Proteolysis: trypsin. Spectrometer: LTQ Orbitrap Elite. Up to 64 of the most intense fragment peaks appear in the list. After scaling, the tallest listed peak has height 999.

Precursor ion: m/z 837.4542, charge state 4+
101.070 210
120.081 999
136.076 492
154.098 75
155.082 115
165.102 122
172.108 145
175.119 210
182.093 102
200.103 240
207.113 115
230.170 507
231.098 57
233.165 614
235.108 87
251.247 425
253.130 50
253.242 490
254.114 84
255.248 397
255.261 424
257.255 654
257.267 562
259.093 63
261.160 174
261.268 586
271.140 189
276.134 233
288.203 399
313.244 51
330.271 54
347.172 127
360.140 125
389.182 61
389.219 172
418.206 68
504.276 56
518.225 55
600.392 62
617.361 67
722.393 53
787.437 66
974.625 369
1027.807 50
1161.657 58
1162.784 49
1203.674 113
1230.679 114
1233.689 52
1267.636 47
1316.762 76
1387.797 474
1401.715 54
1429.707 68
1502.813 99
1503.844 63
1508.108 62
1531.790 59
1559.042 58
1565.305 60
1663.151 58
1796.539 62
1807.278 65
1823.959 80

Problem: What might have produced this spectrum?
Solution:
* LFQAAYTEEIK(tmt)SYADAINDK(tmt)LSELR 99%

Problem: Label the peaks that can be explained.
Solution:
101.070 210 imm Q
120.081 999 imm F
136.076 492 imm Y
154.098 75 unknown
155.082 115 unknown
165.102 122 unknown
172.108 145 unknown
175.119 210 y1
182.093 102 unknown
200.103 240 unknown
207.113 115 unknown
230.170 507 tag ion
231.098 57 unknown
233.165 614 a2
235.108 87 unknown
251.247 425 unknown
253.130 50 unknown
253.242 490 unknown
254.114 84 unknown
255.248 397 unknown
255.261 424 unknown
257.255 654 unknown
257.267 562 unknown
259.093 63 unknown
261.160 174 b2
261.268 586 unknown
271.140 189 internal-QAA
276.134 233 unknown
288.203 399 y2
313.244 51 unknown
330.271 54 unknown
347.172 127 internal-FQA
360.140 125 internal-TEE
389.182 61 unknown
389.219 172 b3
418.206 68 internal-FQAA
504.276 56 y4
518.225 55 unknown
600.392 62 internal-EIK(tmt)
617.361 67 y5
722.393 53 unknown
787.437 66 y12²⁺
974.625 369 y6
1027.807 50 unknown
1161.657 58 unknown
1162.784 49 unknown
1203.674 113 y8
1230.679 114 unknown
1233.689 52 unknown
1267.636 47 unknown
1316.762 76 y9
1387.797 474 y10
1401.715 54 unknown
1429.707 68 unknown
1502.813 99 y11
1503.844 63 unknown
1508.108 62 unknown
1531.790 59 unknown
1559.042 58 unknown
1565.305 60 unknown
1663.151 58 unknown
1796.539 62 unknown
1807.278 65 unknown
1823.959 80 y14

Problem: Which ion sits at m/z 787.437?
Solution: m/z 787.437 represents y12²⁺, namely the last 12 residues (ADAINDKLSELR), charge 2+.